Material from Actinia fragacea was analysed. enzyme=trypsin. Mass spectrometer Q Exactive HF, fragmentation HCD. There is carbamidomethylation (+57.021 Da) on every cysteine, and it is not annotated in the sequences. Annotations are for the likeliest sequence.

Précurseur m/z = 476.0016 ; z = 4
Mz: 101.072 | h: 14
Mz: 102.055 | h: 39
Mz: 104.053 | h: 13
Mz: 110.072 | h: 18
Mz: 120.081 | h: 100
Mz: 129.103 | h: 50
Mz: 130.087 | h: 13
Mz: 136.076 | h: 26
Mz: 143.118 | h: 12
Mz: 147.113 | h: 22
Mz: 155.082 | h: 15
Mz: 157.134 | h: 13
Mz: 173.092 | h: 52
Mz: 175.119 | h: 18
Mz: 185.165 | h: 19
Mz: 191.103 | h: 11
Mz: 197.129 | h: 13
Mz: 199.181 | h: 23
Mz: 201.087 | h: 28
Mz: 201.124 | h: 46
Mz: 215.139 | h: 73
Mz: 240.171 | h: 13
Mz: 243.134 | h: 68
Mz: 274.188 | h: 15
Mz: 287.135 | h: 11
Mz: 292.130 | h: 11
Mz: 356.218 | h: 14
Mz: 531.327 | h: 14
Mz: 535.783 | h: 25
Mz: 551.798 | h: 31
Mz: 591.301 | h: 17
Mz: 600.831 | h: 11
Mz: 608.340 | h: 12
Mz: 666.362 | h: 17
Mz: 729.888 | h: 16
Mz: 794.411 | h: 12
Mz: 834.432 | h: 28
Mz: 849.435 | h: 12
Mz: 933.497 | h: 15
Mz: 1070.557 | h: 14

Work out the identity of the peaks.
120.081	Imm-F
173.092	a2
102.055	Imm-E
834.432	y7
201.087	b2
535.783	y9^2
110.072	Imm-H
175.119	y1
591.301	y10-NH3^2
729.888	y12^2
933.497	y8
274.188	y2
531.327	y4
101.072	Imm-Q
1070.557	y9
794.411	y13^2

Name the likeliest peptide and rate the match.
AELEFLQHVSTDKEVR
ID confidence: 0.99

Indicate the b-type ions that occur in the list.
b2.

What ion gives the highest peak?
The ion observed at m/z 120.081 is Imm-F. It represents the immonium ion of phenylalanine.